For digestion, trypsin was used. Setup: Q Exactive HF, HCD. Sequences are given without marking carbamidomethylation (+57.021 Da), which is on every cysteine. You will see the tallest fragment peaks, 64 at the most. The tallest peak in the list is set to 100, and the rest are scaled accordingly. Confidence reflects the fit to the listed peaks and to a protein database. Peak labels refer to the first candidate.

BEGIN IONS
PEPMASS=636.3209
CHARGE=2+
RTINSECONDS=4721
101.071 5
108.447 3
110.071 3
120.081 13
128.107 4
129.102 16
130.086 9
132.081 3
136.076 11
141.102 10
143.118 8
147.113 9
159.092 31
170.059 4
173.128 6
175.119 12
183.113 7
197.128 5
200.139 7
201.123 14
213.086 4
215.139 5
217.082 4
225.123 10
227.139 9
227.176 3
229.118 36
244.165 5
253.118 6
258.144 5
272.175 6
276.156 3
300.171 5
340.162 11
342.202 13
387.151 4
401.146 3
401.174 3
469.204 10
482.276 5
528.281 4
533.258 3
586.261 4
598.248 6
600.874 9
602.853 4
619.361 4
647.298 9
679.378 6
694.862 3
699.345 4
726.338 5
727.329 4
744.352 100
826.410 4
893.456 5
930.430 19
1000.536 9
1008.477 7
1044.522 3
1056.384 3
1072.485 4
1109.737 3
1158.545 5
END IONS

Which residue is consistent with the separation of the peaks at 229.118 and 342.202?
A gap of 113.084 fits leucine or isoleucine (L/I), residue mass 113.084.

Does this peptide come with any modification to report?
None.

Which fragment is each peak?
147.113 [y1 +K], 276.156 [y2 +E], 533.258 [y4 +QE], 647.298 [y5 +N], 744.352 [y6 +P], 930.430 [y7 +W], 1158.545 [y9 +DL], 229.118 [b2 +ID], 342.202 [b3 +L], 528.281 [b4 +W], 129.102 [y1-H2O], 130.086 [y1-NH3], 258.144 [y2-H2O], 726.338 [y6-H2O], 727.329 [y6-NH3], 201.123 [a2], 272.175 [int LW-CO], 300.171 [int LW], 340.162 [int PNQ], 387.151 [int QEE], 469.204 [int PNQE], 598.248 [int PNQEE], 101.071 [Imm-Q], 159.092 [Imm-W]

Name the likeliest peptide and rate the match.
#1 IDLWPNQEEK [very likely]

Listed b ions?
b2, b3 and b4.

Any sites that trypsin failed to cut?
There are none.

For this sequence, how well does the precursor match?
We calculate m/z 636.3170, so the error is +6.2 ppm.